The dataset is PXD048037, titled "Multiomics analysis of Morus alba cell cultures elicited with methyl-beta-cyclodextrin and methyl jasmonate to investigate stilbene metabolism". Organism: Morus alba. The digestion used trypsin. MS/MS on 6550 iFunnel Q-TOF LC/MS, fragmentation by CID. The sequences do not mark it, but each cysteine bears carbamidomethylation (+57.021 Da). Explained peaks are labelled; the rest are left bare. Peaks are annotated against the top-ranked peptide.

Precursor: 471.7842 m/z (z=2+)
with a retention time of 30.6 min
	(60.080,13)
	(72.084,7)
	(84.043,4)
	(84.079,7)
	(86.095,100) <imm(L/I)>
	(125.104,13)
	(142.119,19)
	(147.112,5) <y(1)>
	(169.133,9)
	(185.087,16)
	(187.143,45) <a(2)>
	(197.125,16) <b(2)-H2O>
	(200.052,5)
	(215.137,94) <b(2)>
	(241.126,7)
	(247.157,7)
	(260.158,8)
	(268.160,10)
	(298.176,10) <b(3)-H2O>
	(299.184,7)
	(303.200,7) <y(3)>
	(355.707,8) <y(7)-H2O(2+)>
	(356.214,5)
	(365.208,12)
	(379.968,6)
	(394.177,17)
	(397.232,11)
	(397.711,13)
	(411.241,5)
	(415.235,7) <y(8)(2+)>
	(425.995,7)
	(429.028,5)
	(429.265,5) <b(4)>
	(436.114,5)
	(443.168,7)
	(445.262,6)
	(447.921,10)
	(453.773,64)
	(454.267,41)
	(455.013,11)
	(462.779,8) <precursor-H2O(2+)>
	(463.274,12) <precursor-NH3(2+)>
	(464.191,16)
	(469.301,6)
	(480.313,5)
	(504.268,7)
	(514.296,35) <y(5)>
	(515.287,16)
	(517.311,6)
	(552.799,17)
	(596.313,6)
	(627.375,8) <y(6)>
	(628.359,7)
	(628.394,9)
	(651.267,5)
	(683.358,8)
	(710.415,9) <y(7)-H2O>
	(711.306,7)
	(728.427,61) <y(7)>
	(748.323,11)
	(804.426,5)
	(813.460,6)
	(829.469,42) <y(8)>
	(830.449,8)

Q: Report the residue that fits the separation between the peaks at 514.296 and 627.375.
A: A residue mass of 113.084, that of leucine or isoleucine (L/I), matches the observed gap of 113.079.

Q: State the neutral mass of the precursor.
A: First m/z − 1.00728, then × 2: 941.554 Da.

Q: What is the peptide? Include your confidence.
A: ITTLPNGVK
Confidence in the match: firm

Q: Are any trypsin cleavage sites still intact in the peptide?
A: No.